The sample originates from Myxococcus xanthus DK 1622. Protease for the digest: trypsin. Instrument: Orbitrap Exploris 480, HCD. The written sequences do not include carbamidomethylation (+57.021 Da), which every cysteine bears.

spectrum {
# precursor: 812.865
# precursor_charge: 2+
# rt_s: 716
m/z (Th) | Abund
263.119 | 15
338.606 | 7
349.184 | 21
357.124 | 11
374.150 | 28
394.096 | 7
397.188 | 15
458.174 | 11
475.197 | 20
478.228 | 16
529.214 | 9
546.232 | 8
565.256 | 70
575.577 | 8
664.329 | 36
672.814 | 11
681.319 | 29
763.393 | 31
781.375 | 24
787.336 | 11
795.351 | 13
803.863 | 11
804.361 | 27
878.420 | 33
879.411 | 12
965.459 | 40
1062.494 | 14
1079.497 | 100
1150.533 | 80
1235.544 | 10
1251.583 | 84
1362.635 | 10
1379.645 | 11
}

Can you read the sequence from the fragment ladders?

Precursor m/z 812.865 at 2+ works out to 1623.715 Da neutral mass.

y series (read from the C-terminus; start 19.018, water plus a proton):
y ion 349.184: +330.166 = a gap, left open
y ion 478.228: +129.044 = E
y ion 565.256: +87.028 = S
y ion 664.329: +99.073 = V
y ion 763.393: +99.064 = V
y ion 878.420: +115.027 = D
y ion 965.459: +87.039 = S
y ion 1079.497: +114.038 = N
y ion 1150.533: +71.036 = A
y ion 1251.583: +101.050 = T
y ion 1379.645: +128.062 = Q
Last y ion to MH+: 245.08 = a mass that would fit M + N

Beginning at a proton (1.007), read the b ions from the N-terminus:
b ion 374.150: +373.143 = a gap, left open
b ion 475.197: +101.047 = T
b ion 546.232: +71.035 = A

Partial sequence: <245.08>QTANSDVVSE<330.166>.

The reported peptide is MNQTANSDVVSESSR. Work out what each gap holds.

Gap 245.08 -> MN (245.083)
Gap 330.166 -> SSR (330.165)
Its calculated mass is 1623.716 Da, and the precursor gives 1623.715.

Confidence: firm, 99%
Peak annotations: 349.18 y_3; 357.12 b_3-NH3; 374.15 b_3; 458.17 b_4-NH3; 475.20 b_4; 478.23 y_4; 529.21 b_5-NH3; 546.23 b_5; 565.26 y_5; 664.33 y_6; 681.32 y_13-H2O^2+; 763.39 y_7; 803.86 precursor-H2O^2+; 804.36 precursor-NH3^2+; 878.42 y_8; 965.46 y_9; 1079.50 y_10; 1150.53 y_11; 1251.58 y_12; 1362.64 y_13-NH3; 1379.65 y_13